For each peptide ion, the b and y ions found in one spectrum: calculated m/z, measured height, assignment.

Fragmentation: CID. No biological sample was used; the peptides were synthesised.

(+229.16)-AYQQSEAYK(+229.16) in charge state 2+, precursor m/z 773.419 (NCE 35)
m=301.2073 h=35 b1
m=376.2757 h=71 y1
m=464.2707 h=35 b2
m=539.3391 h=53 y2
m=541.7876 h=1 y7++
m=592.3292 h=59 b3
m=610.3762 h=100 y3
m=623.3193 h=5 y8++
m=720.3878 h=61 b4
m=739.4188 h=47 y4
m=807.4199 h=19 b5
m=826.4508 h=65 y5
m=936.4624 h=83 b6
m=954.5094 h=42 y6
m=1007.4995 h=52 b7
m=1082.5680 h=51 y7
m=1170.5629 h=51 b8
m=1245.6312 h=71 y8

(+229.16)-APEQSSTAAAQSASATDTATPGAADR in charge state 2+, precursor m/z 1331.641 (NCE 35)
m=489.2416 h=2 y5
m=527.3027 h=11 b3
m=586.2944 h=30 y6
m=617.2889 h=1 y13++
m=655.3613 h=11 b4
m=687.3420 h=19 y7
m=742.3933 h=8 b5
m=758.3792 h=9 y8
m=829.4253 h=12 b6
m=859.4268 h=100 y9
m=930.4730 h=10 b7
m=974.4537 h=12 y10
m=1001.5101 h=22 b8
m=1072.5472 h=30 b9
m=1075.5015 h=19 y11
m=1143.5844 h=25 b10
m=1146.5386 h=14 y12
m=1181.5413 h=11 y25++
m=1233.5706 h=26 y13
m=1271.6429 h=25 b11
m=1304.6077 h=16 y14
m=1358.6749 h=7 b12
m=1391.6398 h=30 y15
m=1429.7120 h=10 b13
m=1516.7441 h=9 b14
m=1519.6984 h=12 y16
m=1587.7812 h=6 b15
m=1590.7355 h=26 y17
m=1661.7726 h=24 y18
m=1688.8289 h=8 b16
m=1732.8097 h=10 y19
m=1803.8558 h=54 b17
m=1833.8573 h=4 y20
m=1904.9034 h=6 b18
m=1920.8894 h=10 y21
m=1975.9406 h=7 b19

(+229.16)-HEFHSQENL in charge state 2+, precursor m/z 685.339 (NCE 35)
m=246.1448 h=1 y2
m=367.2291 h=2 b1
m=375.1874 h=1 y3
m=390.7032 h=2 b4++
m=434.2192 h=3 b5++
m=496.2717 h=9 b2
m=498.2485 h=13 b6++
m=503.2460 h=1 y4
m=562.7698 h=42 b7++
m=590.2780 h=7 y5
m=619.7912 h=100 b8++
m=643.3401 h=10 b3
m=727.3369 h=5 y6
m=780.3990 h=18 b4
m=867.4311 h=6 b5
m=874.4053 h=7 y7
m=995.4896 h=3 b6
m=1003.4479 h=2 y8
m=1124.5322 h=2 b7

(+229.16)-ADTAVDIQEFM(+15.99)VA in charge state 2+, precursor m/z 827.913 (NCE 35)
m=301.2073 h=6 b1
m=336.1588 h=8 y3
m=416.2343 h=6 b2
m=483.2272 h=11 y4
m=517.2819 h=6 b3
m=588.3190 h=14 b4
m=612.2698 h=8 y5
m=687.3875 h=64 b5
m=740.3284 h=44 y6
m=802.4144 h=22 b6
m=853.4124 h=8 y7
m=915.4985 h=100 b7
m=968.4393 h=25 y8
m=1043.5570 h=61 b8
m=1067.5078 h=6 y9
m=1172.5996 h=44 b9
m=1239.5925 h=3 y11
m=1319.6681 h=36 b10
m=1354.6195 h=11 y12
m=1466.7035 h=6 b11

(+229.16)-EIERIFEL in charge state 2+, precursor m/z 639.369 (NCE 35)
m=359.2128 h=12 b1
m=379.2239 h=24 b4++
m=435.7660 h=6 b5++
m=460.2660 h=3 y7++
m=472.2969 h=9 b2
m=509.3002 h=18 b6++
m=573.8215 h=100 b7++
m=601.3395 h=26 b3
m=677.3981 h=18 y5
m=806.4407 h=9 y6
m=919.5247 h=21 y7
m=1017.5930 h=3 b6

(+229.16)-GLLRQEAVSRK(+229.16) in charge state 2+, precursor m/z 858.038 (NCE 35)
m=287.1917 h=4 b1
m=376.2757 h=87 y1
m=400.2757 h=11 b2
m=513.3598 h=13 b3
m=523.8114 h=2 y7++
m=532.3768 h=7 y2
m=548.8375 h=4 b8++
m=592.3535 h=2 b9++
m=601.8620 h=17 y8++
m=619.4089 h=9 y3
m=658.4040 h=11 y9++
m=669.4609 h=30 b4
m=670.4040 h=100 b10++
m=714.9460 h=9 y10++
m=718.4773 h=7 y4
m=789.5144 h=100 y5
m=797.5195 h=20 b5
m=918.5570 h=11 y6
m=926.5621 h=78 b6
m=997.5992 h=7 b7
m=1046.6156 h=28 y7
m=1096.6676 h=13 b8
m=1183.6996 h=11 b9
m=1202.7167 h=4 y8
m=1315.8008 h=2 y9
m=1339.8008 h=57 b10

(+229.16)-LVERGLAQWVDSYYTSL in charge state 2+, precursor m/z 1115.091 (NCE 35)
m=343.2543 h=2 b1
m=442.3227 h=3 b2
m=483.2449 h=1 y4
m=548.8375 h=4 b8++
m=571.3653 h=4 b3
m=641.8771 h=10 b9++
m=691.4113 h=11 b10++
m=727.4664 h=2 b4
m=733.3403 h=1 y6
m=748.9248 h=100 b11++
m=784.4879 h=6 b5
m=792.4408 h=19 b12++
m=873.9725 h=36 b13++
m=894.4336 h=1 y15++
m=897.5719 h=12 b6
m=947.4357 h=5 y8
m=955.5042 h=49 b14++
m=968.6090 h=19 b7
m=1006.0280 h=30 b15++
m=1049.5439 h=19 b16++
m=1096.6676 h=18 b8
m=1133.5150 h=1 y9
m=1282.7469 h=7 b9
m=1381.8153 h=11 b10
m=1496.8423 h=11 b11
m=1583.8743 h=4 b12
m=1658.8173 h=2 y14
m=1746.9376 h=4 b13
m=1886.9283 h=2 y16

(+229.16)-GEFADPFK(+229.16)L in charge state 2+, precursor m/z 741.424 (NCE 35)
m=287.1917 h=2 b1
m=416.2343 h=10 b2
m=489.3598 h=7 y2
m=533.8104 h=2 y7++
m=563.3027 h=9 b3
m=634.3398 h=13 b4
m=636.4282 h=2 y3
m=675.8765 h=22 b8++
m=733.4810 h=99 y4
m=749.3668 h=100 b5
m=848.5079 h=4 y5
m=919.5450 h=3 y6
m=993.4879 h=2 b7
m=1066.6134 h=5 y7
m=1195.6560 h=1 y8

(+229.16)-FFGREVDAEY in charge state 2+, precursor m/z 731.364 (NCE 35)
m=377.2386 h=5 b1
m=433.7397 h=5 b5++
m=483.2740 h=4 b6++
m=524.3070 h=3 b2
m=540.7874 h=100 b7++
m=576.3060 h=14 b8++
m=581.3285 h=2 b3
m=596.2562 h=1 y5
m=640.8273 h=55 b9++
m=866.4722 h=1 b5
m=938.4214 h=4 y8
m=965.5406 h=2 b6
m=1080.5675 h=3 b7
m=1085.4899 h=7 y9
m=1151.6046 h=3 b8
m=1280.6472 h=2 b9